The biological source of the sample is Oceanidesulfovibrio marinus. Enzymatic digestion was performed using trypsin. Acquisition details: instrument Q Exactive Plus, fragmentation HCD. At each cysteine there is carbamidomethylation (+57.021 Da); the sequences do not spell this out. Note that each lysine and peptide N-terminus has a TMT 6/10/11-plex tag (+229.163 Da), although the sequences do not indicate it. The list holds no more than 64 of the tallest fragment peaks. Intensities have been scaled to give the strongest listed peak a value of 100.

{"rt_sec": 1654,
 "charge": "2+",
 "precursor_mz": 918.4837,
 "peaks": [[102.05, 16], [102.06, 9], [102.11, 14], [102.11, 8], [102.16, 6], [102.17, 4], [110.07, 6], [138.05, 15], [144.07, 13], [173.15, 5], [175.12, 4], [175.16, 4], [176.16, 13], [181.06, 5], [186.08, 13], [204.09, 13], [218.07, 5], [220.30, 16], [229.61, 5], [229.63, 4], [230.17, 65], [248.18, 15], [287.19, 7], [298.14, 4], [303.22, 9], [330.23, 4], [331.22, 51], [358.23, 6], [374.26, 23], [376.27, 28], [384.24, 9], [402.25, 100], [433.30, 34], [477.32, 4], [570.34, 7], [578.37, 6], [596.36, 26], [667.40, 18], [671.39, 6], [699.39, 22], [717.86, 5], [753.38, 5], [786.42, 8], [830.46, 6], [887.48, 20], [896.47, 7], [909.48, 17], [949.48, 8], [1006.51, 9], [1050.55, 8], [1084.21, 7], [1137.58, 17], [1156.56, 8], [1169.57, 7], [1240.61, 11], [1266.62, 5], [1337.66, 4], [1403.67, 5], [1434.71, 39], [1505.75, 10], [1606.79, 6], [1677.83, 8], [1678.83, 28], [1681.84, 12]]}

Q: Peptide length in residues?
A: 13 residues.

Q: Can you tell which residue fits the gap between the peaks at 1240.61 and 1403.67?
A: The observed gap, 163.06, agrees with the residue mass of tyrosine (Y), 163.06.

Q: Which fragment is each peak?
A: 402.25 is b2+, 230.17 is whole tag, 331.22 is b1+, 1434.71 is y11+, 433.30 is y2+, 376.27 is y1+, 596.36 is y3+, 374.26 is a2+, 699.39 is b5+, 887.48 is y6+, 667.40 is y4+, 1137.58 is y8+, 909.48 is precursor-H2O++, 1240.61 is b10+, 1505.75 is y12+, 384.24 is b2-H2O+, 303.22 is a1+, 1006.51 is b8+, 102.06 is imm E, 786.42 is b6+, 1050.55 is y7+, 949.48 is b7+, 1169.57 is b9+, 570.34 is b4+, 671.39 is a5+, 830.46 is y5+, 717.86 is y11++, 1403.67 is b11+, 1266.62 is y9+, 753.38 is y12++, 1337.66 is y10+, 298.14 is int. PAE

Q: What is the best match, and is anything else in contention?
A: TAPAESYGYAYGK, probability 99%

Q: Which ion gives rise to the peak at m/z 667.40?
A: The peak at m/z 667.40 belongs to y4+, i.e. the last 4 residues (AYGK), charge 1+.

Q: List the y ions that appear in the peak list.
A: y1, y2, y3, y4, y5, y6, y7, y8, y9, y10, y11 and y12.

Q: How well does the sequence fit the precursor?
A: Computed m/z 918.4826, giving +1.2 ppm error.